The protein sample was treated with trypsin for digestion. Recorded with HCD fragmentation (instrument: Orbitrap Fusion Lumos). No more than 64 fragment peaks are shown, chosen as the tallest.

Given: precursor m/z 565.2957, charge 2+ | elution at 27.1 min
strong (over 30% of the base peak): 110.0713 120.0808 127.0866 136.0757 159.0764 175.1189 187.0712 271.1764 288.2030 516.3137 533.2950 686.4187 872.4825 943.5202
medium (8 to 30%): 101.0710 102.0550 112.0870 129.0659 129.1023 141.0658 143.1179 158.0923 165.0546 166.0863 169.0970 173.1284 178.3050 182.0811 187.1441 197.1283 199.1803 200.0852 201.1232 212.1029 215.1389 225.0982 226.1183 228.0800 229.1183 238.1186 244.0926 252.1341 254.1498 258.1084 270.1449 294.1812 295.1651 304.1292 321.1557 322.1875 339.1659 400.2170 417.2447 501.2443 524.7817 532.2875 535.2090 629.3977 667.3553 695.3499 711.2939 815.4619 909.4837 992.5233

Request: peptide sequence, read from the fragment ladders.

With m/z 565.2957 and charge 2+, the precursor has a neutral mass of 1128.577 Da.

Reading from the C-terminal end, the y series starts at water plus a proton (19.018):
y1 175.1189: +156.1011 = R
y2 288.2030: +113.0841 = L/I
y3 417.2447: +129.0417 = E
y4 516.3137: +99.0690 = V
y5 629.3977: +113.0840 = L/I
y6 686.4187: +57.0210 = G
y7 815.4619: +129.0432 = E
y8 872.4825: +57.0206 = G
y9 943.5202: +71.0377 = A
Beyond the last y ion, up to the whole peptide (MH+): 186.06 = possibly W, or A + D, or E + G (order not shown)

Reading from the N-terminal end, the b series starts at a proton (1.007):
b 187.0712: +186.0639 = possibly W, or A + D, or E + G (order not shown)
b 258.1084: +71.0372 = A

From these steps alone: <gap 186.0639>AGEGLVELR. Each L may be isoleucine.

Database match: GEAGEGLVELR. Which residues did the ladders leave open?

GE accounts for the 186.0639 gap (calc. 186.064).
Its calculated mass is 1128.578 Da, and the precursor gives 1128.577.

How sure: firm
Peaks accounted for:
y1	175.12
y2	288.20
y3	417.24
y4	516.31
y5	629.40
y6	686.42
y7	815.46
y8	872.48
y9	943.52
b2	187.07
b3	258.11
y1-NH3	158.09
y2-NH3	271.18
y3-NH3	400.22
a2	159.08
int. GEG	244.09
immonium E	102.06
immonium R-NH3	112.09